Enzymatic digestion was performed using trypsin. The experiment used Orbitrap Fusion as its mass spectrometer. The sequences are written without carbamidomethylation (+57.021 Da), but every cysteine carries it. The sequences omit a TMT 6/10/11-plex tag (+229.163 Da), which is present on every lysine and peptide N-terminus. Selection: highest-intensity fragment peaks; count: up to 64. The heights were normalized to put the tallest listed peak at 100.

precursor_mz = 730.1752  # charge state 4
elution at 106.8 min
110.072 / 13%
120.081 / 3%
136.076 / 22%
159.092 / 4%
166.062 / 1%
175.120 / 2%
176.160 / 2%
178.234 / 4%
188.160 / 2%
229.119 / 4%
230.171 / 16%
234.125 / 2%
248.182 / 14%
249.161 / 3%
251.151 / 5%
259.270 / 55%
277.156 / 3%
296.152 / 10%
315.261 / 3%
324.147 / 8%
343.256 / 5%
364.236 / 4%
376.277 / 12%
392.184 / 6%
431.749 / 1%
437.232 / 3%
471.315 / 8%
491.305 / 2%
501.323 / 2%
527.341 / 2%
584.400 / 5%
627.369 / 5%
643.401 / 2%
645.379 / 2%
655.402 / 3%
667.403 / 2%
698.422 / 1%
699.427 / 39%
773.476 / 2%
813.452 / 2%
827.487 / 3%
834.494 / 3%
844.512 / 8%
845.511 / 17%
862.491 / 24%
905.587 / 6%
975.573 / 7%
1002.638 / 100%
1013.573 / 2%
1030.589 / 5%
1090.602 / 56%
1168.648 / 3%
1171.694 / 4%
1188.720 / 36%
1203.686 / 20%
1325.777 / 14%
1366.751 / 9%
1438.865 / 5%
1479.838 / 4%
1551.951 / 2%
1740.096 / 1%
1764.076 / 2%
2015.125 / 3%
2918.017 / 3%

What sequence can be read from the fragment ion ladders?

The precursor appears at m/z 730.1752 with charge 4+; its neutral mass is 2916.672 Da.

y ions: C-terminus first, starting mass water plus a proton (19.018):
y1 376.277: +357.259 = K(+229.16)
y2 491.305: +115.028 = D
y4 905.587: +414.282 = a mass that would fit G + K(+229.16)
y5 1002.638: +97.051 = P
y6 1188.720: +186.082 = W
y7 1325.777: +137.057 = H
y8 1438.865: +113.088 = L/I
y9 1551.951: +113.086 = L/I
MH+ - last y ion: 1365.73 = unidentified residues

b ladder as read from the N-terminus, with a proton (1.007) as the base:
b1 343.256: +342.249 = L/I with the terminal +229.16
b2 471.315: +128.059 = Q
b3 584.400: +113.085 = L/I
b4 699.427: +115.027 = D
b5 862.491: +163.064 = Y
b6 975.573: +113.082 = L/I
b7 1090.602: +115.029 = D
b8 1203.686: +113.084 = L/I
b9 1366.751: +163.065 = Y
b10 1479.838: +113.087 = L/I

That gives LQLDYLDLYLLHWP<414.282>DK; these steps do not settle the rest. Any L could be I.

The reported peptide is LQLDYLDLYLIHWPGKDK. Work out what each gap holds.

414.282 = GK(tmt) (calculated 414.279)
Total: 2916.672 Da calculated, 2916.672 Da from the precursor.

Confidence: 0.99
Fragment annotation: y5 = 1002.64 | b7 = 1090.60 | b4 = 699.43 | y6 = 1188.72 | b5 = 862.49 | imm Y = 136.08 | b8 = 1203.69 | tag ion = 230.17 | y7 = 1325.78 | imm H = 110.07 | y1 = 376.28 | HW-CO internal = 296.15 | b9 = 1366.75 | b2 = 471.32 | HW internal = 324.15 | b6 = 975.57 | LDY internal = 392.18 | y4 = 905.59 | PGKD internal = 627.37 | b3 = 584.40 | b1 = 343.26 | IH internal = 251.15 | y8 = 1438.87 | LIH internal = 364.24 | LD internal = 229.12 | b10 = 1479.84 | y6-NH3 = 1171.69 | imm W = 159.09 | a1 = 315.26 | IHW internal = 437.23 | YL internal = 277.16 | a5 = 834.49 | YL-CO internal = 249.16 | y9 = 1551.95 | y2 = 491.31 | WPGK internal = 698.42